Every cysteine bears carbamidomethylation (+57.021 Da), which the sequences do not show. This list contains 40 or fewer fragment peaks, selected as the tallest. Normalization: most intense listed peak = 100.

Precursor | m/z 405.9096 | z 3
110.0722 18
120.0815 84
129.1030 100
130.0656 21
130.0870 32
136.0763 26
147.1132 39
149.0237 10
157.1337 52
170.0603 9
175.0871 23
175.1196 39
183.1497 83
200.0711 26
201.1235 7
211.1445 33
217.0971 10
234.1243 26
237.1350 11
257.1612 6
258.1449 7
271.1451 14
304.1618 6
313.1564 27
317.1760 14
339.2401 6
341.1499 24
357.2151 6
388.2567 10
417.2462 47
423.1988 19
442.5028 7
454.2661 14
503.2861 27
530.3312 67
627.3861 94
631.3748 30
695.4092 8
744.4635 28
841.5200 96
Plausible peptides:
- NFLPLKDLQK, very high
Modifications: none | Elemental formula: C57H94N14O15 | Monoisotopic mass: 1214.7023 Da | Mass error: +3.8 ppm | Explained intensity: 43% | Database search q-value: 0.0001 | Protein: Protein HflK (hflK, A0AAE6ITY0) | Neutral mass: 1214.707 Da | Order not shown by the fragments: N1-L3, L8-Q9
Peak assignments: 120.0815 imm(F), 129.1030 y1-H2O, 130.0870 y1-NH3, 147.1132 y1, 234.1243 a2, 257.1612 y2-H2O, 258.1449 y2-NH3, 339.2401 internal-PLK, 357.2151 b6++, 388.2567 y3, 454.2661 internal-PLKD, 503.2861 y4, 631.3748 y5, 695.4092 internal-PLKDLQ, 744.4635 y6, 841.5200 y7

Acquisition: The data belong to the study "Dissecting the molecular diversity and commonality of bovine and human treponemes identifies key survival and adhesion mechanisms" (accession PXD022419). Sample conditions: material: cell pellet. The sample was digested using trypsin. Analysis was carried out on Q Exactive.